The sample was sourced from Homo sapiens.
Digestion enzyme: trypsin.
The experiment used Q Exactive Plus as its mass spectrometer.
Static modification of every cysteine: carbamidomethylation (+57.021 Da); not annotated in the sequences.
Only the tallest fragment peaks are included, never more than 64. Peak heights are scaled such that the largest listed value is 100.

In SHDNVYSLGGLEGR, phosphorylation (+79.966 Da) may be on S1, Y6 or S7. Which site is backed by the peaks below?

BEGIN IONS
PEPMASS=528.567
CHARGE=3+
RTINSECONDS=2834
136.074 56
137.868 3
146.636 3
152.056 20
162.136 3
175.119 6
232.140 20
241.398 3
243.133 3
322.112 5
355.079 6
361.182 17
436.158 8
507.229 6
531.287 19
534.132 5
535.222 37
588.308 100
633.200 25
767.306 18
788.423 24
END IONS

Localization to S1 is in line with b4 at 534.132 and b5 at 633.200; localization to Y6 is not. With the modification on S1 there is a fit to b4 at 534.132, b5 at 633.200 and y8 at 788.423; with it on S7 there is not. So it is S1: S(+79.97)HDNVYSLGGLEGR.

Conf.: high, 99%
Interpreted peaks:
136.074  immonium Y
175.119  y1
232.140  y2
243.133  int. LE
322.112  b3-H3PO4
361.182  y3
436.158  b4-H3PO4
531.287  y5
534.132  b4
535.222  b5-H3PO4
588.308  y6
633.200  b5
788.423  y8